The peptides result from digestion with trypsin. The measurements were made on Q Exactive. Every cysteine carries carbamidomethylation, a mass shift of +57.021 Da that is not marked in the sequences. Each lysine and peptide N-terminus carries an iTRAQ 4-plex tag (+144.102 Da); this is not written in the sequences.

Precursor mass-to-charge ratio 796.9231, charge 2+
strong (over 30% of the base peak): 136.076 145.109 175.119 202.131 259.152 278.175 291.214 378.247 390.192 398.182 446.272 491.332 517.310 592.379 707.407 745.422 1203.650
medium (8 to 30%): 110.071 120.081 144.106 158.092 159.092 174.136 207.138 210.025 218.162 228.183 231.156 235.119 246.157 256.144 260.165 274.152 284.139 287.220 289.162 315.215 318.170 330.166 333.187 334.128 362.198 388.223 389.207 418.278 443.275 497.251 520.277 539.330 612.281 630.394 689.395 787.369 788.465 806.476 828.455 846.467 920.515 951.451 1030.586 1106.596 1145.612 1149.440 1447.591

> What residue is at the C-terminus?
The residue is lysine (K).

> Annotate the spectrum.
291.214 → y1 +K
378.247 → y2 +S
491.332 → y3 +L
592.379 → y4 +T
707.407 → y5 +D
806.476 → y6 +V
920.515 → y7 +N
1106.596 → y8 +W
1203.650 → y9 +P
259.152 → b1 +N
390.192 → b2 +M
787.369 → b5 +PWN
689.395 → y5-H2O
788.465 → y6-H2O
231.156 → a1
362.198 → a2
330.166 → int(DTL)
398.182 → int(PWN)
497.251 → int(PWNV)
612.281 → int(PWNVD)
159.092 → Imm-W
145.109 → whole tag

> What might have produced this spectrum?
NMPWNVDTLSK
Assignment confidence: very high

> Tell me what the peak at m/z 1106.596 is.
The annotation at m/z 1106.596 is y8, which stands for the last 8 residues (WNVDTLSK), charge 1+.

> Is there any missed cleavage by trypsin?
None were missed.

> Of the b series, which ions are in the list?
b1, b2 and b5.

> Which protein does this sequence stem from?
Hsp90 co-chaperone Cdc37 (Cdc37, Q61081), residues 112 to 122.